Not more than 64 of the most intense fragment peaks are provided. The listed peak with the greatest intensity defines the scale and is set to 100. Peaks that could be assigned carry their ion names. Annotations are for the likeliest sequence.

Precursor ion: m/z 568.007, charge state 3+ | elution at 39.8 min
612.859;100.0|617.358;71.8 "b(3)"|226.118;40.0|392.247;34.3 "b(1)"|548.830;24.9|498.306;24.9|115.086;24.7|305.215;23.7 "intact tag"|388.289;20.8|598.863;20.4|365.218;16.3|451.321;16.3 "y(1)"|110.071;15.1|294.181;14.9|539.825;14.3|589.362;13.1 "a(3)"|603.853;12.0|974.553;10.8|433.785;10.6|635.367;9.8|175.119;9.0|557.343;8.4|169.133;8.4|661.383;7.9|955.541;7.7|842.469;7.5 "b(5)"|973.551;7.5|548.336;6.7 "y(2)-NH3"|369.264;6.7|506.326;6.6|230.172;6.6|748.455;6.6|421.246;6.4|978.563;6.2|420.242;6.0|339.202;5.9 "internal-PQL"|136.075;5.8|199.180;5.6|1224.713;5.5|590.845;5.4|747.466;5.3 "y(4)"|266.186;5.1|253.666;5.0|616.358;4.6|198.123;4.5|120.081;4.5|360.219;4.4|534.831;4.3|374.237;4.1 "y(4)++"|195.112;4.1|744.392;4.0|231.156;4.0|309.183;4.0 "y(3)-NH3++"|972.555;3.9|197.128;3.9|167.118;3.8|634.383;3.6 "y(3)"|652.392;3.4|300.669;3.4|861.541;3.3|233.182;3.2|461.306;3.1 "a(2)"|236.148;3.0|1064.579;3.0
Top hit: (tmtpro)-SPQPQLLS(-h2o)NK(tmtpro), probability 0.30
Precursor neutral mass: 1700.999 Da

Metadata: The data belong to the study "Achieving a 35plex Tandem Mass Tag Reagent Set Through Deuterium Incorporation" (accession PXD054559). The sample material stems from Homo sapiens. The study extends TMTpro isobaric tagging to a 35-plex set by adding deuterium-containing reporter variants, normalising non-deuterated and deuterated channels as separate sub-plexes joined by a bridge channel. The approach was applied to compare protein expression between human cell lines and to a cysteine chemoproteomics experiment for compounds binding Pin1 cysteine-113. The sample: material: cells. Digestion enzyme: trypsin. The fragments were produced by HCD.